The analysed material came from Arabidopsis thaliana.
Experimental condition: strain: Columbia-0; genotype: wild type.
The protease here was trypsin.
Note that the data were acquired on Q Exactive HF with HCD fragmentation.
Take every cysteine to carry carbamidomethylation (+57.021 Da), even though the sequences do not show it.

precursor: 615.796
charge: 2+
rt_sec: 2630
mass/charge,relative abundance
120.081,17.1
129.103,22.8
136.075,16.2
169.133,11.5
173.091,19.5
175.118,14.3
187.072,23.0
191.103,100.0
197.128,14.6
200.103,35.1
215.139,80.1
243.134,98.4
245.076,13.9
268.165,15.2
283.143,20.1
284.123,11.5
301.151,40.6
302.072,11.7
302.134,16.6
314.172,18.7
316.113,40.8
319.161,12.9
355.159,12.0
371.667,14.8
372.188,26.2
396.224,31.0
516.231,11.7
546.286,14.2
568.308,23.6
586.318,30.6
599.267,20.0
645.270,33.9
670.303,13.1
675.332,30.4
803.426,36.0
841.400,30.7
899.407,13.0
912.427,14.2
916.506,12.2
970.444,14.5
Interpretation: LEASDEPVAQTA
Confidence in the match: 99%
Theoretical neutral mass: 1229.5776 Da
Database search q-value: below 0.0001
Precursor neutral mass: 1229.577 Da
Order not fixed by the main ion series: L1-E2, S4-D5, P7-V8, T11-A12
Peak annotations:
int. PV-CO	169.133
y2-H2O	173.091
y2	191.103
int. PV	197.128
int. AQ	200.103
a2	215.139
b2	243.134
int. DE	245.076
int. PVA	268.165
y3-H2O	301.151
y3-NH3	302.134
b3	314.172
y3	319.161
y4-H2O	372.188
int. PVAQ	396.224
b5	516.231
y6-H2O	568.308
y6	586.318
b6	645.270
b8	841.400
y9-H2O	899.407
b9	912.427
y10-H2O	970.444